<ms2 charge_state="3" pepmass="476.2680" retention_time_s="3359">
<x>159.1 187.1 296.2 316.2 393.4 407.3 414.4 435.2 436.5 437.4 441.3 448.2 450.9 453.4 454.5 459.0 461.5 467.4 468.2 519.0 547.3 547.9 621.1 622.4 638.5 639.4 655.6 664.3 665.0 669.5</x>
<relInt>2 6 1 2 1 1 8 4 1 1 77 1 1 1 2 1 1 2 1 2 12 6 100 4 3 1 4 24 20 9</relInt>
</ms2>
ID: VSFGEFALKSVSR, 99%
Elemental formula: C65H103N17O19 | Precursor mass error: +14.4 ppm | Share of listed intensity explained: 51% | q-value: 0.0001 | Order taken from the database: G4-R13
Identified fragments:
621.1	y11++
664.3	y12++
547.3	y10++
414.4	y11+++
187.1	b2
655.6	y12-H2O++

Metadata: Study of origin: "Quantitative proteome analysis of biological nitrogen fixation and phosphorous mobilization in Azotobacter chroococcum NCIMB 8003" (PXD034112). Sample details: organism: Azotobacter chroococcum; strain: NCIMB 8003; material: cells. Enzyme: trypsin. Instrument: Orbitrap Fusion, CID. Fragments were measured at unit resolution, so match them within 0.5 m/z.